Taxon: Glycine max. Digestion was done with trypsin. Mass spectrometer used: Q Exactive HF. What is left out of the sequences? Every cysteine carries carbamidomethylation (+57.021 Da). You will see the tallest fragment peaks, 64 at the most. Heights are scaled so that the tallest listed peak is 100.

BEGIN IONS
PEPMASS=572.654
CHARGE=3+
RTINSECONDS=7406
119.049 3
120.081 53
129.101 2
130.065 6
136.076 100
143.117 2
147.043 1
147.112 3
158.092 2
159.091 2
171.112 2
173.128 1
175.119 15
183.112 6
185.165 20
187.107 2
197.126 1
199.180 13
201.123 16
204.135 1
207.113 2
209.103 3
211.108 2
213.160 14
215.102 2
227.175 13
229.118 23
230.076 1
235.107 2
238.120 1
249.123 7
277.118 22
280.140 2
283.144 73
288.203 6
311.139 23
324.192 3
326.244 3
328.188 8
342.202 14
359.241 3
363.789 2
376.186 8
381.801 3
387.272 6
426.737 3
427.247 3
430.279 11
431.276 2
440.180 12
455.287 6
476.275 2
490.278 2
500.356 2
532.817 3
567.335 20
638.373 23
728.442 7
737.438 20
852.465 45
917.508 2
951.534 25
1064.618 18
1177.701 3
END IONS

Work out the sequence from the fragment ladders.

Precursor at m/z 572.654 and 3+, hence neutral mass 1714.940 Da.

Reading the y ions from the C-terminus, with water plus a proton (19.018) as the start:
y1 175.119: +156.101 = R
y2 288.203: +113.084 = L/I
y3 359.241: +71.038 = A
y4 430.279: +71.038 = A
y5 567.335: +137.056 = H
y6 638.373: +71.038 = A
y7 737.438: +99.065 = V
y8 852.465: +115.027 = D
y9 951.534: +99.069 = V
y10 1064.618: +113.084 = L/I
y11 1177.701: +113.083 = L/I
What is left from the last y ion to MH+: 538.25 = a gap of unknown composition

b series, N-terminal end first, starting from the mass of a proton (1.007):
b2 311.139: +310.132 = a gap, perhaps F + Y
b3 440.180: +129.041 = E

Across the two ladders, b 440.180 to the complement of y 1177.701: 99.07 = V

Reading, N- to C-terminus: {310.132}EVLLVDVAHAALR (unresolved stretches are given as masses). Leu and Ile weigh the same, so both are written L.

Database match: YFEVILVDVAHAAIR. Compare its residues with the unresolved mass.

The gap of 310.132 is YF, calculated 310.132.
Calculated mass 1714.941 Da; observed 1714.940 Da.

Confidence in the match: almost certain
Peak annotations:
| m/z | ion |
|---|---|
| 120.081 | F immonium |
| 136.076 | Y immonium |
| 143.117 | internal VA-CO |
| 158.092 | y1-NH3 |
| 171.112 | internal VA |
| 175.119 | y1 |
| 185.165 | internal VI-CO |
| 187.107 | internal VD-CO |
| 199.180 | internal IL-CO |
| 201.123 | internal EV-CO |
| 209.103 | internal AH |
| 211.108 | internal EV-H2O |
| 213.160 | internal VI |
| 215.102 | internal VD |
| 227.175 | internal IL |
| 229.118 | internal EV |
| 249.123 | internal FE-CO |
| 277.118 | internal FE |
| 280.140 | internal AHA |
| 283.144 | a2 |
| 288.203 | y2 |
| 311.139 | b2 |
| 324.192 | internal EVI-H2O |
| 326.244 | internal VIL |
| 328.188 | internal LVD |
| 342.202 | internal EVI |
| 359.241 | y3 |
| 376.186 | internal FEV |
| 426.737 | y8++ |
| 430.279 | y4 |
| 440.180 | b3 |
| 455.287 | internal EVIL |
| 476.275 | y9++ |
| 532.817 | y10++ |
| 567.335 | y5 |
| 638.373 | y6 |
| 737.438 | y7 |
| 852.465 | y8 |
| 951.534 | y9 |
| 1064.618 | y10 |
| 1177.701 | y11 |